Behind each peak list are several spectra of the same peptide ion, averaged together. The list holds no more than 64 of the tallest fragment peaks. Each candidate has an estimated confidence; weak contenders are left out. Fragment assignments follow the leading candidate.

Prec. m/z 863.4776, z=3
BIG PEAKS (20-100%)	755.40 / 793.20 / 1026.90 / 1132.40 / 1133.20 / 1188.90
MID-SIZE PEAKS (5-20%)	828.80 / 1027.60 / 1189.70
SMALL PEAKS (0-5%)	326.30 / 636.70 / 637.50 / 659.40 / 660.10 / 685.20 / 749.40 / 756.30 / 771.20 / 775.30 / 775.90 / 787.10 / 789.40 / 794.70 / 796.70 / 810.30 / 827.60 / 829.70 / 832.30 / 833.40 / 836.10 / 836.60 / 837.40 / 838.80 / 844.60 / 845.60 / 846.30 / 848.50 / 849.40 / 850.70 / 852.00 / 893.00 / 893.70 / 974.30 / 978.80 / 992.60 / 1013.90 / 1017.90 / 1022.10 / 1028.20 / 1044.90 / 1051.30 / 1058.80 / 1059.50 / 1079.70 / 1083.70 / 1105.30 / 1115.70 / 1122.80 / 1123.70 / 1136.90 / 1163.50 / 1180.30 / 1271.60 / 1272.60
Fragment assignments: 659.40 is b12^2; 755.40 is y20^3; 771.20 is y13^2; 793.20 is y21^3; 1026.90 is y18^2; 1083.70 is y19^2; 1132.40 is y20^2; 1188.90 is y21^2; 1271.60 is y11; 1272.60 is y11 isotope
Best candidate: LVLPNPGLEDRIPSLDELEVIEK - probable, 90%
Bonds covered: 6 of 22; From protein: Sodium-dependent neutral amino acid transporter B(0)AT1 (Slc6a19, Q2A865); Residues whose order the peaks leave open: L1-V2, P6-D10, R11-I12, P13-K23

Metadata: Organism of origin: Rattus norvegicus. Tandem mass spectra were obtained by CID. Fragment m/z values are accurate only to about 0.5.